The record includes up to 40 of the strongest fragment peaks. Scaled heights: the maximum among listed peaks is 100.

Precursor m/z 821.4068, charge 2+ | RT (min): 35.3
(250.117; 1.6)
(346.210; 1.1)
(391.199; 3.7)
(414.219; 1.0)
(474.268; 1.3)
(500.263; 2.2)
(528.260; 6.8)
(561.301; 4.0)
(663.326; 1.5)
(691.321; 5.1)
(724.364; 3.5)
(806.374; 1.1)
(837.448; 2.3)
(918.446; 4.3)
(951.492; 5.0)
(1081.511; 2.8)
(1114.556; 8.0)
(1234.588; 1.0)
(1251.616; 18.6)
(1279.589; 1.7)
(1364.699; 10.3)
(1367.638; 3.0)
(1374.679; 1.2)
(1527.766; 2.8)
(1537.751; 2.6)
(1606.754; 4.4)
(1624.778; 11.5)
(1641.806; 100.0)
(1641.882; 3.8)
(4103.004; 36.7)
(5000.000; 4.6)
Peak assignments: y3 = 346.210; y4 = 474.268; y5 = 561.301; y6 = 724.364; y7 = 837.448; y8 = 951.492; y9 = 1114.556; y10 = 1251.616; y11 = 1364.699; y12 = 1527.766; b3 = 391.199; b4 = 528.260; b5 = 691.321; b7 = 918.446; b8 = 1081.511; b11 = 1367.638; y10-NH3 = 1234.588; a2 = 250.117; a4 = 500.263; a5 = 663.326; precursor = 1641.806
Candidate: NYLHYNLYSQAQK (99%)
Chemical formula: C75H108N20O22
Calculated monoisotopic mass: 1640.7947 Da
Mass error: +2.6 ppm
Precursor neutral mass: 1640.799 Da

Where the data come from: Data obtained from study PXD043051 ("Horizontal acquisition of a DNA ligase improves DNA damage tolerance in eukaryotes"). The sample derives from Adineta vaga. Conditions of this sample: material: whole animal soluble protein extract. Protein cleavage by trypsin. The data come from timsTOF Pro.